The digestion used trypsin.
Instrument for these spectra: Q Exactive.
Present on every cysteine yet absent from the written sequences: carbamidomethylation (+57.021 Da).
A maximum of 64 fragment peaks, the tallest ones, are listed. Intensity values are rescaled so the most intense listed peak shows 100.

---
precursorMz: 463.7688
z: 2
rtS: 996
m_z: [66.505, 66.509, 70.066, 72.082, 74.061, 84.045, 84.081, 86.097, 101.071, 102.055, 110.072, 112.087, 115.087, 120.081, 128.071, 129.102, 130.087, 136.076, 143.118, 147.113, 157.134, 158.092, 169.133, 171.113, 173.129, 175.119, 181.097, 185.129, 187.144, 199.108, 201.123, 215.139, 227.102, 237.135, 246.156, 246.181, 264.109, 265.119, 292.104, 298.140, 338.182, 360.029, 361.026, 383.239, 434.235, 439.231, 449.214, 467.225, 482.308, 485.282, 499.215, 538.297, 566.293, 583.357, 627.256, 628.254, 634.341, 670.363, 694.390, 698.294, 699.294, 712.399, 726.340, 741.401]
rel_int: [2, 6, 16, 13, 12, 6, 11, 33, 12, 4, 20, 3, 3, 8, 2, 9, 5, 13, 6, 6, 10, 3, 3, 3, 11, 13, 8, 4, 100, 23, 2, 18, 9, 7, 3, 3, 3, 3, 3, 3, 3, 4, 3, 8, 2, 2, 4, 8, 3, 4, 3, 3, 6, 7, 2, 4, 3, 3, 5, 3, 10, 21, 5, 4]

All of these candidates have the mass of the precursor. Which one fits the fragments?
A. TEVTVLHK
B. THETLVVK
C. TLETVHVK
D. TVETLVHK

C, sequence TLETVHVK. For the b and y ions, the match counts are 1 for A, 2 for B, 7 for C and 3 for D.

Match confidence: 0.99
Assigned peaks:
a2 187.144
immonium L/I 86.097
y6 712.399
immonium H 110.072
b2 215.139
immonium V 72.082
a1 74.061
internal-TV-CO 173.129
immonium K-NH3 84.081
y1-H2O 129.102
y3 383.239
internal-ETVH 467.225
y5 583.357
internal-VH 237.135
immonium E-H2O 84.045
y1 147.113
y6-H2O 694.390
y1-NH3 130.087
immonium E 102.055
internal-TVH 338.182
y2 246.181
y4 482.308
internal-TV 201.123